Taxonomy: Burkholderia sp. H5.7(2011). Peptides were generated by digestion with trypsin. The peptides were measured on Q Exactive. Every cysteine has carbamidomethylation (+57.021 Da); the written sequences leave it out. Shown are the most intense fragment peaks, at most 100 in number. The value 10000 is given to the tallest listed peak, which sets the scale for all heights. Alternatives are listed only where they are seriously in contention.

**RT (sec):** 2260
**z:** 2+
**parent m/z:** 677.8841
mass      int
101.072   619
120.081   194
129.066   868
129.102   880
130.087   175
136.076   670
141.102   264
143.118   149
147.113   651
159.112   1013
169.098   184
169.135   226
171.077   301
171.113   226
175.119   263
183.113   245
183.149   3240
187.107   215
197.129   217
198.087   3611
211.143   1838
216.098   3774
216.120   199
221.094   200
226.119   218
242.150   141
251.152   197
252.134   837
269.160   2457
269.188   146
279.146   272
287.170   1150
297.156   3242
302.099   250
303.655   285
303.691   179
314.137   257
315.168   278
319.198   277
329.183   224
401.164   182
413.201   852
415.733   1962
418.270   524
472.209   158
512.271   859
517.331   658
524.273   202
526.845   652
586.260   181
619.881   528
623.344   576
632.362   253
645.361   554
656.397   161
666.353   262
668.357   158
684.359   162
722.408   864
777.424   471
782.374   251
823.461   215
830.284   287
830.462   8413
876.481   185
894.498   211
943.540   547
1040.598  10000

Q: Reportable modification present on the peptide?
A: Nope.

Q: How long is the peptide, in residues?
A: Number of residues: 14.

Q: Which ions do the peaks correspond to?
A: a2 (101.072), b2 (129.066), y1-H2O (129.102), y1-NH3 (130.087), y1 (147.113), internal SV-CO (159.112), internal SV-H2O (169.098), internal VP-CO (169.135), internal PI-CO (183.149), internal SV (187.107), internal VP (197.129), b3-H2O (198.087), internal PI (211.143), b3 (216.098), a4 (287.170), b4-H2O (297.156), internal PTD (314.137), b4 (315.168), y3 (319.198), internal PTDV (413.201), y8 2+ (415.733), y4 (418.270), internal PTDVV (512.271), y5 (517.331), internal PIPTD (524.273), internal PIPTDV (623.344), y6 (632.362), y8 (830.462), y9 (943.540), y10 (1040.598)

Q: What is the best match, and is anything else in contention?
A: GASVPIPTDVVTAK
Confidence: firm, 99%
Alternatives: none

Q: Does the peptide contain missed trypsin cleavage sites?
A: Zero.